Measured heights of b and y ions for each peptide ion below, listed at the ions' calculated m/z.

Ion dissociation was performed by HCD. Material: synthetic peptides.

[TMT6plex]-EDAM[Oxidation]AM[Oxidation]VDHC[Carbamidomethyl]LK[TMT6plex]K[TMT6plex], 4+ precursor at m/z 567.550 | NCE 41
359.213 8 b1
367.270 17 y2^2+
376.276 22 y1
381.907 27 y5^3+
420.250 8 y6^3+
423.812 40 y3^2+
453.272 4 y7^3+
474.240 53 b2
502.284 2 y8^3+
503.828 100 y4^2+
525.963 2 y9^3+
545.277 81 b3
572.357 92 y5^2+
629.871 54 y6^2+
679.405 24 y7^2+
692.312 28 b4
733.534 4 y2
752.923 1 y8^2+
763.349 19 b5
788.441 1 y9^2+
846.618 4 y3
910.385 2 b6
946.459 1 b12^2+
1006.648 4 y4

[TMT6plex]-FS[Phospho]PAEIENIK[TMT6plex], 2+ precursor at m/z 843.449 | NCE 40
376.276 100 y1
377.239 63 b1
489.360 34 y2
544.237 9 b2
603.403 48 y3
712.327 2 b4
732.445 33 y4
841.369 8 b5
845.529 24 y5
974.572 11 y6
1045.609 6 y7
1142.662 44 y8

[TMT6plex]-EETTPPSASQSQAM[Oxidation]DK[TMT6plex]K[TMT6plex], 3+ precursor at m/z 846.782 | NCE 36
359.213 19 b1
367.270 80 y2^2+
376.276 14 y1
424.784 8 y3^2+
488.255 25 b2
498.302 2 y4^2+
533.820 5 y5^2+
589.303 30 b3
597.849 3 y6^2+
641.365 5 y7^2+
690.351 100 b4
733.534 20 y2
748.911 3 y9^2+
787.404 3 b5
848.561 8 y3
876.472 5 y12^2+
924.998 42 y13^2+
971.488 9 b7
975.522 5 y14^2+
995.596 3 y4
1026.046 3 y15^2+
1042.525 13 b8
1066.633 6 y5
1090.567 4 y16^2+
1129.557 8 b9
1257.616 6 b10
1281.724 4 y7
1344.648 3 b11
1472.707 3 b12

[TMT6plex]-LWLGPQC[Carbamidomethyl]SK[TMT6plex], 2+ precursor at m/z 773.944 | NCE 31
343.254 44 b1
376.276 8 y1
424.729 3 y5^2+
453.239 4 y6^2+
463.308 8 y2
509.781 2 y7^2+
529.334 48 b2
602.821 4 y8^2+
623.338 13 y3
642.418 52 b3
699.439 28 b4
751.397 4 y4
848.450 40 y5
905.471 100 y6
924.550 5 b6
1018.555 43 y7
1084.581 4 b7
1171.613 4 b8
1204.635 44 y8

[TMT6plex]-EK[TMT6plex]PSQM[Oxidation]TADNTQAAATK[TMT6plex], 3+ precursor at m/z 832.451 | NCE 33
358.739 16 b2^2+
359.213 12 b1
376.276 40 y1
407.265 2 b3^2+
409.750 2 y6^2+
450.781 4 b4^2+
477.323 61 y2
514.811 20 b5^2+
548.361 76 y3
588.328 16 b6^2+
619.398 100 y4
638.852 16 b7^2+
674.371 14 b8^2+
690.435 95 y5
716.471 18 b2
731.884 39 b9^2+
788.906 20 b10^2+
818.493 41 y6
839.430 20 b11^2+
900.555 4 b4
903.459 14 b12^2+
919.541 19 y7
938.977 9 b13^2+
974.496 4 b14^2+
1010.015 2 b15^2+
1028.614 8 b5
1033.584 21 y8
1148.611 11 y9
1175.649 3 b6
1219.648 7 y10
1320.696 3 y11
1462.761 2 b9

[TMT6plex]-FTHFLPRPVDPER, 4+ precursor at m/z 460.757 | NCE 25
175.119 18 y1
308.176 62 b3^2+
376.889 6 b7^3+
377.239 9 b1
381.710 47 b4^2+
401.214 97 y3
438.252 18 b5^2+
454.914 9 y11^3+
478.286 35 b2
480.605 59 b10^3+
483.262 100 y8^2+
516.241 6 y4
539.804 56 y9^2+
555.970 3 b12^3+
613.338 88 y10^2+
615.345 44 b3
712.362 9 y6
720.404 9 b10^2+
762.414 3 b4

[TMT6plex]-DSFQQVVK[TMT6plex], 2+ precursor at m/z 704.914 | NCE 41
345.197 100 b1
376.276 63 y1
432.229 29 b2
475.344 37 y2
574.413 23 y3
579.298 32 b3
702.471 15 y4
707.356 44 b4
830.530 5 y5
835.415 62 b5
934.483 28 b6
977.598 4 y6
1033.552 11 b7
1064.630 11 y7

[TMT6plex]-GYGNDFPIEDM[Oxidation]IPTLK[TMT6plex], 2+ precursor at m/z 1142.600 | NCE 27
287.192 4 b1
376.276 44 y1
450.255 8 b2
489.360 13 y2
507.276 3 b3
590.407 2 y3
621.319 7 b4
687.460 99 y4
736.346 100 b5
800.544 7 y5
883.415 38 b6
947.580 18 y6
1062.607 6 y7
1093.552 9 b8
1191.649 6 y8
1222.594 8 b9
1337.621 15 b10
1401.786 11 y10
1548.854 11 y11
1597.741 9 b12

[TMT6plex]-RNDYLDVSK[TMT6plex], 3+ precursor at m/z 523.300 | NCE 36
193.639 2 b1^2+
250.661 4 b2^2+
308.174 100 b3^2+
376.276 12 y1
389.706 13 b4^2+
446.248 9 b5^2+
463.308 40 y2
503.761 73 b6^2+
553.296 5 b7^2+
562.376 32 y3
596.812 2 b8^2+
615.341 6 b3
677.403 22 y4
778.405 3 b4
790.487 6 y5
891.489 2 b5
953.551 15 y6
1006.516 8 b6
1105.584 1 b7

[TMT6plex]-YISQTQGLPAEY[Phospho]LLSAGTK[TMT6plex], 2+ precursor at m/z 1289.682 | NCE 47
376.276 23 y1
393.234 100 b1
477.323 12 y2
506.318 39 b2
534.345 18 y3
593.350 25 b3
605.382 11 y4
692.414 14 y5
721.408 21 b4
805.498 6 y6
822.456 11 b5
950.514 11 b6
1007.536 17 b7
1120.620 4 b8

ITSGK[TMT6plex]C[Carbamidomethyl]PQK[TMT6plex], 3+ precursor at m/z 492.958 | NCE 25
215.139 28 b2
301.197 64 y3^2+
358.729 9 b5^2+
376.276 32 y1
381.212 17 y4^2+
438.744 36 b6^2+
504.334 10 y2
559.841 8 y5^2+
588.352 29 y6^2+
601.387 97 y3
631.868 100 y7^2+
682.392 22 y8^2+
716.450 10 b5
761.418 13 y4
876.481 17 b6

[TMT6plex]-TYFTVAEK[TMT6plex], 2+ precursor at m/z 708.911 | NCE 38
331.218 100 b1
376.276 91 y1
494.281 66 b2
505.318 47 y2
576.355 82 y3
641.350 51 b3
675.424 35 y4
742.397 60 b4
776.472 37 y5
841.466 33 b5
912.503 26 b6
923.540 25 y6
1041.545 16 b7
1086.603 19 y7

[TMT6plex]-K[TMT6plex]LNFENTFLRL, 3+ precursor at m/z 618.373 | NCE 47
132.102 7 y1
288.203 30 y2
294.218 65 b1^2+
350.760 26 b2^2+
401.287 11 y3
407.781 100 b3^2+
481.315 45 b4^2+
545.837 89 b5^2+
548.355 14 y4
587.428 22 b1
602.858 89 b6^2+
649.403 11 y5
653.382 18 b7^2+
700.512 4 b2
763.446 22 y6
814.555 8 b3
861.509 3 b10^2+
892.489 8 y7
1039.557 9 y8
1090.666 6 b5
1153.600 18 y9
1204.709 3 b6
1266.684 4 y10